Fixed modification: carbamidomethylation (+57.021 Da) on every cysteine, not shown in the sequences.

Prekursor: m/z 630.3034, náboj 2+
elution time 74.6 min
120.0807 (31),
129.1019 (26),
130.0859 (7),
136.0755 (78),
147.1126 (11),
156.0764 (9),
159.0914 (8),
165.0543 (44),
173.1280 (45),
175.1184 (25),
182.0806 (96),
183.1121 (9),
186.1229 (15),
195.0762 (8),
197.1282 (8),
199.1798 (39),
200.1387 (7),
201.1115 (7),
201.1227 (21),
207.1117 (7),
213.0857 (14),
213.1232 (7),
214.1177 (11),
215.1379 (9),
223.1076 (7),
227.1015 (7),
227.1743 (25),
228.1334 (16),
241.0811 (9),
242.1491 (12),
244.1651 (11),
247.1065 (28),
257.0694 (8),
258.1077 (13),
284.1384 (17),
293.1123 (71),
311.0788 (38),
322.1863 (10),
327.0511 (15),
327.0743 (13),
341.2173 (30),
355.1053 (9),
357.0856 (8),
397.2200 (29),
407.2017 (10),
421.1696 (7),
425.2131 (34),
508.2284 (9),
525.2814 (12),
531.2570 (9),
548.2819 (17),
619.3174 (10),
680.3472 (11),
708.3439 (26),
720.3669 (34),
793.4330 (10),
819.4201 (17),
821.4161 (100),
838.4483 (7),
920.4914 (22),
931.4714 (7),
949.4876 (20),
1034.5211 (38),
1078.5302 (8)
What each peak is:
mz,ion
182.0806,y1
201.1227,b2
425.2131,b4
708.3439,b6
949.4876,b8
1078.5302,b9
293.1123,y2-H2O
421.1696,y3-H2O
183.1121,b2-H2O
407.2017,b4-H2O
931.4714,b8-H2O
531.2570,b9-NH3 2+
173.1280,a2
397.2200,a4
680.3472,a6
242.1491,internal LQ
258.1077,internal QE
284.1384,internal PW
508.2284,internal SHPW
525.2814,internal PWLQ
136.0755,imm. Y
159.0914,imm. W
Proposed sequence: SLSHPWLQEY
Estimated confidence: very high, 99%
Formula: C59H82N14O17
Theoretical neutral mass: 1258.5982 Da
Precursor error: -4.8 ppm
Share of listed intensity explained: 42%
Bond coverage: 5 of 9
Source protein: Serine/threonine-protein kinase D2 (PRKD2, Q9BZL6)
Protein positions: 801-810
Cleavage: one end was not made by the enzyme

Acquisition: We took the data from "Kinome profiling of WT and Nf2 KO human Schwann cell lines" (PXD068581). Source organism: Homo sapiens. Conditions of this sample: strain: hTERT ipn02.3 2lambda Schwann cell line; material: cultured Schwann cells; genotype: NF2 knockout; clone: NF2 knockout clone 3; medium: DMEM with 10% fetal bovine serum; extract: multiplexed kinase inhibitor bead (MIB) enrichment. The peptides result from digestion with trypsin. Data were collected with HCD fragmentation on Q Exactive HF.